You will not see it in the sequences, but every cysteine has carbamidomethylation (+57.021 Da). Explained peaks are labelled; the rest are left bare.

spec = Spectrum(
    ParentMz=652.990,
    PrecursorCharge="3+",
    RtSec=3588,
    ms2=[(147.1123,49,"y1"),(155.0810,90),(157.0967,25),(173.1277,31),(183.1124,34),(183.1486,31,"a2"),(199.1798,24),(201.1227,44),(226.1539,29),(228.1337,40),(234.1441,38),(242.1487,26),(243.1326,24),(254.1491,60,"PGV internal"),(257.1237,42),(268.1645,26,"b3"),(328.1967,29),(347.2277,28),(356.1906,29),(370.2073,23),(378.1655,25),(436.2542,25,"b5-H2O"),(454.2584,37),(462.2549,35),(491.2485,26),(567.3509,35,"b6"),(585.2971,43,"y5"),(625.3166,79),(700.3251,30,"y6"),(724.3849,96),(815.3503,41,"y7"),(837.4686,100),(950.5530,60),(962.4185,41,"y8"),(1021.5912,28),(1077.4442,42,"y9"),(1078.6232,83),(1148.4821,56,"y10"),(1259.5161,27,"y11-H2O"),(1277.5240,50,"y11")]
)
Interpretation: LPGVSLIEADFDDHDSVK
Estimated probability: 99%
Modified residues: none
Molecular formula: C86H133N21O31
Bonds covered: 10 of 17
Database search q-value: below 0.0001
Organism: Phaeodactylum tricornutum
Neutral mass: 1955.948 Da
Stretches of unproven order: L1-G3, V4-L6, H14-V17

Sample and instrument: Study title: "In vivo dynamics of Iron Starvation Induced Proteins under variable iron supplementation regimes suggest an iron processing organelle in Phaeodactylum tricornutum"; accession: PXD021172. In terms of species, the sample is from Phaeodactylum tricornutum. The sample: material: cells. The proteins underwent trypsin digestion. Acquired on Q Exactive Plus.